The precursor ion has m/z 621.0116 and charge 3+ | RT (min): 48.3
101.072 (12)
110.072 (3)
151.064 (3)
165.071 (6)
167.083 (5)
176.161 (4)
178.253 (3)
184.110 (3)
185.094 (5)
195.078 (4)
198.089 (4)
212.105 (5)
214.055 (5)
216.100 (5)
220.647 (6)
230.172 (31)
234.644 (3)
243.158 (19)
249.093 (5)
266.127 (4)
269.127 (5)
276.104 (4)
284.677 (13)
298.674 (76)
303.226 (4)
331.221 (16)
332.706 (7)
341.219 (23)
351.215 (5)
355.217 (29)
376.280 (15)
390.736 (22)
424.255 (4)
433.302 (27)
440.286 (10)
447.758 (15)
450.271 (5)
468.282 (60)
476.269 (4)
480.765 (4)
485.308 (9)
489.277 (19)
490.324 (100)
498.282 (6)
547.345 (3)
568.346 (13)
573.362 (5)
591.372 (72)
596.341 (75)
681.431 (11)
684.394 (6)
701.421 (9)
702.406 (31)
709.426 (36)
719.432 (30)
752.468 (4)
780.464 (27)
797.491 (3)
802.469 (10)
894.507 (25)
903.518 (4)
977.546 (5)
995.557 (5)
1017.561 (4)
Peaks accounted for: 376.280 y1 +K[TMT6plex]; 433.302 y2 +G; 490.324 y3 +G; 591.372 y4 +T; 719.432 y5 +Q; 331.221 b1 +[TMT6plex]-T; 468.282 b2 +H; 234.644 b2++; 596.341 b3 +Q; 298.674 b3++; 709.426 b4 +I; 355.217 b4++; 780.464 b5 +A; 390.736 b5++; 894.507 b6 +N; 447.758 b6++; 995.557 b7 +T; 498.282 b7++; 573.362 y4-H2O; 701.421 y5-H2O; 702.406 y5-NH3; 351.215 y5-H2O++; 802.469 y6-CH4SO; 903.518 y7-CH4SO; 1017.561 y8-CH4SO; 450.271 b2-H2O; 977.546 b7-H2O; 489.277 b7-H2O++; 303.226 a1; 440.286 a2; 568.346 a3; 681.431 a4; 752.468 a5; 198.089 int. NT-H2O; 216.100 int. NT; 249.093 int. TM[Oxidation]; 266.127 int. HQ; 276.104 int. M[Oxidation]Q; 101.072 immonium Q; 110.072 immonium H; 230.172 tag ion
Candidate: [TMT6plex]-THQIANTM[Oxidation]QTGGK[TMT6plex] (prob. 0.99)
Modified residues: a TMT 6/10/11-plex tag on the N-terminus, oxidation on M8 and a TMT 6/10/11-plex tag on K13; Error: +10.8 ppm; Bonds covered: 12 of 12; Protein: Twitching motility protein (Dhaf_3527, B8FQ84); Observed mass: 1860.013 Da; Order taken from the database: none

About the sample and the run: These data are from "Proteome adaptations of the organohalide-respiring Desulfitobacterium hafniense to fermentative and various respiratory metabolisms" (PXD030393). The biological material was derived from Desulfitobacterium hafniense DCB-2. Digestion: trypsin. Precursors were fragmented using HCD; instrument: Orbitrap Fusion Lumos.